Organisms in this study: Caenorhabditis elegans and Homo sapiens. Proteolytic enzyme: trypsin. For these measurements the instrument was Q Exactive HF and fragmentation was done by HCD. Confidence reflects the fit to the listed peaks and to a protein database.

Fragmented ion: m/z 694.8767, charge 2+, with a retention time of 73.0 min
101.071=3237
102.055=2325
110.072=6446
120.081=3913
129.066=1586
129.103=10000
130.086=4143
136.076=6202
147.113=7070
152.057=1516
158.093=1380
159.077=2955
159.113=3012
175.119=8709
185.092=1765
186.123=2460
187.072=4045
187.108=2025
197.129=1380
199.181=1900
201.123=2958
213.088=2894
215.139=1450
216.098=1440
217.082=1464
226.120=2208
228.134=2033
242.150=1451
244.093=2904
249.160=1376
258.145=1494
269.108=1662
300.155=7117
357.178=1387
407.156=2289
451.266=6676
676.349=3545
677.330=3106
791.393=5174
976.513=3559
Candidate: GELIGKPEFAAEK [0.90]
Chemical formula: C63H101N15O20 | Theoretical neutral mass: 1387.7347 Da | Explained intensity: 39% | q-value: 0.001 | Organism: Caenorhabditis elegans | Measured neutral mass: 1387.739 Da | Order not fixed by the main ion series: G1-E2, G5-K6, P7-E12
Fragment annotation:
129.103 y_1-18
300.155 b_3
147.113 y_1
791.393 y_7
130.086 y_1-17
187.072 b_2
120.081 immonium F
976.513 y_9
159.077 a_2
102.055 immonium E
258.145 y_2-18